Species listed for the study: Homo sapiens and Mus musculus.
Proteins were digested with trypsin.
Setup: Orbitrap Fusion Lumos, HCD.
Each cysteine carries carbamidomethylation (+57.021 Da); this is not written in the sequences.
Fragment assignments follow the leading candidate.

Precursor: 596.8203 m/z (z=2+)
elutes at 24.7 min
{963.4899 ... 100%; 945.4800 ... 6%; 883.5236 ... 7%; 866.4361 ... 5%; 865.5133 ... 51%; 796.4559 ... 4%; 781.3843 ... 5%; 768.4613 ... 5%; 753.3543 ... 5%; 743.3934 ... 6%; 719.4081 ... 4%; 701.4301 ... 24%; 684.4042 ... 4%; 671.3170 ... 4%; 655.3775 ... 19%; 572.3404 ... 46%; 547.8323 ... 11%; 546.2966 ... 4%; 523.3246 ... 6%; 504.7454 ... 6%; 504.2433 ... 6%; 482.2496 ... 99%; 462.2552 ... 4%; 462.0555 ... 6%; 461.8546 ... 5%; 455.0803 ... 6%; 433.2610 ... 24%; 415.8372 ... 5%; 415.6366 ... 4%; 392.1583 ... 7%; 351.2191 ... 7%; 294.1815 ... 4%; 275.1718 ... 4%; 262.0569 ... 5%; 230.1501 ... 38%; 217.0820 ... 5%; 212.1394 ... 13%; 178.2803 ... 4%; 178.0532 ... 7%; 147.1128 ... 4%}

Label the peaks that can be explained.
y1+ +K 147.1128
y3+ +GA 275.1718
y6+ +PSI 572.3404
y7+ +T[+79.9663] 753.3543
y8+ +L 866.4361
y9+ +P 963.4899
y9++ 482.2496
y10++ +K 546.2966
b2+ +TK 230.1501
y7-H3PO4+ 655.3775
y8-H3PO4+ 768.4613
y9-H3PO4+ 865.5133
y9-H2O+ 945.4800
y9-H3PO4++ 433.2610
b2-H2O+ 212.1394
b5-H3PO4+ 523.3246
p-H3PO4++ 547.8323
int PLT[+79.9663] 392.1583

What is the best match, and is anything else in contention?
TKPLT[+79.9663]PSIGAK (98%)